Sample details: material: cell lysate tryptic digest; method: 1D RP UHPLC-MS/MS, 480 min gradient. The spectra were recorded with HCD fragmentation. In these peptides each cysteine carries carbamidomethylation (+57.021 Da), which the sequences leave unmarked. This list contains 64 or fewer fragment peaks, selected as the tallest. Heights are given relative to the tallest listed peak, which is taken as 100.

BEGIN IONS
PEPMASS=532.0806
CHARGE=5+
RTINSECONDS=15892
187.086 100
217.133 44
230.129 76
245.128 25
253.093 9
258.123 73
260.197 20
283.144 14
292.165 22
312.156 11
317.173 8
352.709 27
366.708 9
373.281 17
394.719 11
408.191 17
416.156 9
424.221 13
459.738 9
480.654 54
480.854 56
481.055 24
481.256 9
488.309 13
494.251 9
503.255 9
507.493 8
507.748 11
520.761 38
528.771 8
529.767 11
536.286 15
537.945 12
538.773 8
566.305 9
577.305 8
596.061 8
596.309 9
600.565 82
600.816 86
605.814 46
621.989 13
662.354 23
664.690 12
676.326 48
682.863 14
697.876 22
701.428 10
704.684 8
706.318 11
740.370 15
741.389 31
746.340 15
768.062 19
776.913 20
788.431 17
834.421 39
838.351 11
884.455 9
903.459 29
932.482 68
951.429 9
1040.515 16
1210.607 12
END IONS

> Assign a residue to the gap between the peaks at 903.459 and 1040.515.
Peak-to-peak difference 137.056; matches histidine (H), residue mass 137.059.

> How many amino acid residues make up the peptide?
Its length is 23 residues.

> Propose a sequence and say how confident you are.
1. AWPFYKPVDASALGLHDYHDIIK (confident)

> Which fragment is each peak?
a_2+ = 230.129, b_2+ = 258.123, y_17++ = 932.482, y_21^5 M+1 = 480.854, y_21^5 = 480.654, y_10++ = 605.814, int. PF-CO = 217.133, y_15++ = 834.421, y_8++ = 520.761, y_13++ = 741.389, y_7+ = 903.459, int. PF = 245.128, y_21^5 M+2 = 481.055, y_11++ = 662.354, int. YK = 292.165, y_12++ = 697.876, y_14++ = 776.913, y_2+ = 260.197, y_20+++ = 768.062, int. PFY = 408.191, y_6+ = 788.431, y_3+ = 373.281, y_8+ = 1040.515, int. PFYK = 536.286, y_17+++ = 621.989, y_4+ = 488.309, y_18+++ = 664.690, y_10+ = 1210.607, y_6++ = 394.719, int. PVD = 312.156, int. HDY = 416.156, int. HD = 253.093, y_21^5 M+3 = 481.256, y_9++ = 577.305